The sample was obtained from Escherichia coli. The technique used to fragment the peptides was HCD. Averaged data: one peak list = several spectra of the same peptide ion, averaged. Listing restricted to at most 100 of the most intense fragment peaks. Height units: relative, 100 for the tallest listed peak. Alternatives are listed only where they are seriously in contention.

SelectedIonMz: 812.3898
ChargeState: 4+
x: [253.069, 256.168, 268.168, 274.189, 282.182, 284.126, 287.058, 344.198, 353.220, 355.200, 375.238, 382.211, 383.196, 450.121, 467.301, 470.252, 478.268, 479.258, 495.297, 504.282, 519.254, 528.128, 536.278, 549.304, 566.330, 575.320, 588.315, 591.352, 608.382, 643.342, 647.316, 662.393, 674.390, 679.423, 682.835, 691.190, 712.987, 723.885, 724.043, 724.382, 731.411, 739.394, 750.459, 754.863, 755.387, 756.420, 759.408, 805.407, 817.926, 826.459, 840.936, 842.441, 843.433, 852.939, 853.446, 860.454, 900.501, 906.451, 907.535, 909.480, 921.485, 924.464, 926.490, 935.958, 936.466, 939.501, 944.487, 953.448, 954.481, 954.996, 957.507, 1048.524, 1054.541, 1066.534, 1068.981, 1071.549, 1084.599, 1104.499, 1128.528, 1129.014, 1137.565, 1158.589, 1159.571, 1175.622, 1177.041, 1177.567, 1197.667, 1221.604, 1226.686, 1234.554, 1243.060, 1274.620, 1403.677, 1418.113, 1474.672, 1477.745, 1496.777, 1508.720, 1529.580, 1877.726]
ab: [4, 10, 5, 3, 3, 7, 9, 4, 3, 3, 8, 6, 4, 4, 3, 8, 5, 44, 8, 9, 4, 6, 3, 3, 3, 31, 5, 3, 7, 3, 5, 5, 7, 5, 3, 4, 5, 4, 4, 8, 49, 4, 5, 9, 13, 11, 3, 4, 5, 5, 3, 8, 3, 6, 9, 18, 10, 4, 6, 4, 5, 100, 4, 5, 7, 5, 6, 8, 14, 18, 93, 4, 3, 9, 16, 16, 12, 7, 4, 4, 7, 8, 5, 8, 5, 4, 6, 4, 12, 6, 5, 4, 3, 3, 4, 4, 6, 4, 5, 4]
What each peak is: 274.189 [y2+ +VR]; 375.238 [y3+ +T]; 504.282 [y4+ +E]; 575.320 [y5+ +A]; 674.390 [y6+ +V]; 731.411 [y7+ +G]; 860.454 [y8+ +E]; 957.507 [y9+ +P]; 479.258 [y9++]; 1071.549 [y10+ +N]; 536.278 [y10++]; 1158.589 [y11+ +S]; 268.168 [b3+ +PLG]; 382.211 [b4+ +N]; 495.297 [b5+ +L]; 608.382 [b6+ +I]; 679.423 [b7+ +A]; 907.535 [b9+ +LD]; 723.885 [b14++]; 842.441 [y8-H2O+]; 843.433 [y8-NH3+]; 939.501 [y9-H2O+]; 470.252 [y9-H2O++]; 478.268 [b5-NH3+]; 591.352 [b6-NH3+]; 662.393 [b7-NH3+]; 467.301 [a5+]; 284.126 [int. PEG]; 383.196 [int. PEGV]
Peptide: PLGNLIALDVHSTDYC(cam)GDFSNPEGVAETVR
How sure: 99%
Elemental formula: C140H216N38O49S
Calculated monoisotopic mass: 3245.5299 Da
Intensity explained: 43%
Order not shown by the fragments: P1-G3, L8-D9, V10-D14, Y15-F19, V29-R30